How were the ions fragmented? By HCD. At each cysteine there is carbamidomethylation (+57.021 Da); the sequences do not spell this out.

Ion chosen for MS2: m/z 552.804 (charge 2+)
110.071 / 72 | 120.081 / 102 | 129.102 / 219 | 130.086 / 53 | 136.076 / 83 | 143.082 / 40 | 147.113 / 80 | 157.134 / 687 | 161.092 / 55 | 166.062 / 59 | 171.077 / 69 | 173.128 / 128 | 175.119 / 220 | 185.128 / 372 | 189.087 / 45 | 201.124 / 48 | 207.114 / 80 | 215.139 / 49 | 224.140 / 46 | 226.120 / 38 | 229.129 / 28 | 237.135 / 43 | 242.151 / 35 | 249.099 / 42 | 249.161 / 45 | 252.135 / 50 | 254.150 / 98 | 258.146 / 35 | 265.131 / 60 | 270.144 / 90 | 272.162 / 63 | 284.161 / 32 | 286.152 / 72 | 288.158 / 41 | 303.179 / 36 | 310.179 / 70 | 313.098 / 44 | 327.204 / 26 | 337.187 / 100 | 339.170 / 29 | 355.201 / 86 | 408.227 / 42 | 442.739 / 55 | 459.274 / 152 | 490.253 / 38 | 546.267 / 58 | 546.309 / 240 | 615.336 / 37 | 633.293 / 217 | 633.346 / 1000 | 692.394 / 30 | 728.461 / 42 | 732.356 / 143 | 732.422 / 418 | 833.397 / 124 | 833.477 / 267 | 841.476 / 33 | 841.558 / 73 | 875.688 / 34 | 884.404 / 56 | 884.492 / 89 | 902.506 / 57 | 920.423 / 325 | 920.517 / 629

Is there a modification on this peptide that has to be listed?
No, there is none to report.

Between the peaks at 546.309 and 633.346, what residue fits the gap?
Difference 87.037, in line with serine (S) (residue mass 87.032).

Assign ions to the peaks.
175.119 (y1), 303.179 (y2), 459.274 (y4), 546.309 (y5), 633.346 (y6), 185.128 (b2), 272.162 (b3), 286.152 (y2-NH3), 615.336 (y6-H2O), 408.227 (y8-H2O^2+), 254.150 (b3-H2O), 355.201 (b4-H2O), 157.134 (a2), 270.144 (internal-STV-H2O), 288.158 (internal-STV)

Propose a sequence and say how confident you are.
ALSTVSSGVQR
Est. probability: 0.99

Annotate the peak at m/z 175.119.
Ion y1 is the peak at m/z 175.119: the last residue (R), charge 1+.

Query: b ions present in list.
b2 and b3.

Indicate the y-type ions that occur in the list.
y1, y2, y4, y5 and y6.

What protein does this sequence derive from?
CLIP-associating protein 2 (CLASP2, O75122), residues 472 to 482.